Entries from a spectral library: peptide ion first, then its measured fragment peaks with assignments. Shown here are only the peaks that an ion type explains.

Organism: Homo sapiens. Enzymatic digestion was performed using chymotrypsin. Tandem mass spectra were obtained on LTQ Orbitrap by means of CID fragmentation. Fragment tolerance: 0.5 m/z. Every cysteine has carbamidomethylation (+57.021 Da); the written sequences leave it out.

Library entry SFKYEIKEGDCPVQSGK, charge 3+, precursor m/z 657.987
207.01  5 a2
291.13  6 y3
419.20  4 y4
526.25  10 b4
580.23  33 y15 3+
599.46  16 b10 2+
602.76  10 y11 2+
615.28  32 y6
616.35  7 y6 isotope
723.85  12 y13 2+
758.41  10 y7-NH3
768.33  11 b6
769.38  4 b6 isotope
775.32  36 y7
776.39  13 y7 isotope
796.59  11 y14-H2O 2+
805.75  100 y14 2+
869.65  39 y15 2+
947.39  19 y9
948.41  6 y9 isotope
1076.44  19 y10
1077.44  7 y10 isotope
How sure: very high, 99%